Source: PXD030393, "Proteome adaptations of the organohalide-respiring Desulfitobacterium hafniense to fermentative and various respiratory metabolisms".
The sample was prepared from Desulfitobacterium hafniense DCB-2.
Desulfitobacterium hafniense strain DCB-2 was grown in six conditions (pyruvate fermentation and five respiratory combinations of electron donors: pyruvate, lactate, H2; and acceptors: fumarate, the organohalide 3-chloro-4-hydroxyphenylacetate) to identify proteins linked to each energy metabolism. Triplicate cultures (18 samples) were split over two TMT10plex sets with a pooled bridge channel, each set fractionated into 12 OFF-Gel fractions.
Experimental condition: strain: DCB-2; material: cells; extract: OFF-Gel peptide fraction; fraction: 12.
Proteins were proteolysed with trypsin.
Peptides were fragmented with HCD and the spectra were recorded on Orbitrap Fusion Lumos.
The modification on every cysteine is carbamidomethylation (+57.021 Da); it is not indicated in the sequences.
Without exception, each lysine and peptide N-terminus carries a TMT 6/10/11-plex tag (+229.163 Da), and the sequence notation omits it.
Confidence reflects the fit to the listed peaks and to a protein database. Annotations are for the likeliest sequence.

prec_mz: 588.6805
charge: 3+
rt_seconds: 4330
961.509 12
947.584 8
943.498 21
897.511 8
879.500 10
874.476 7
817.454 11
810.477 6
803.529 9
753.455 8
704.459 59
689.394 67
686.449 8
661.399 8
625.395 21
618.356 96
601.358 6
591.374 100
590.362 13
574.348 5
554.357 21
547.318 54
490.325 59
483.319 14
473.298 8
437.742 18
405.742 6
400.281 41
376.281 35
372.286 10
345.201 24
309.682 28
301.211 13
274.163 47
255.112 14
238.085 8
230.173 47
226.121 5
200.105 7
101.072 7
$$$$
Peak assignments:
376.281 y1
490.325 y2
591.374 y3
704.459 y4
803.529 y5
947.584 y7
301.211 b1
400.281 b2
547.318 b3
618.356 b4
689.394 b5
817.454 b6
874.476 b7
961.509 b8
473.298 y2-NH3
574.348 y3-NH3
686.449 y4-H2O
483.319 b3-CH4SO
554.357 b4-CH4SO
625.395 b5-CH4SO
753.455 b6-CH4SO
810.477 b7-CH4SO
897.511 b8-CH4SO
943.498 b8-H2O
372.286 a2
590.362 a4
661.399 a5
200.105 internal AQ
101.072 immonium Q
230.173 whole tag
ID: AVM(ox)AAQGSVLTNK
Est. probability: 99%
Mods: oxidation on M3 | Molecular formula: C70[13C]8H136N18[15N]2O23S | Theoretical neutral mass: 1763.0017 Da | Share of listed intensity explained: 82% | Bonds covered: 12 of 12 | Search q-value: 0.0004 | Protein: Serine hydroxymethyltransferase (glyA, B8FZ69) | Order not shown by the fragments: none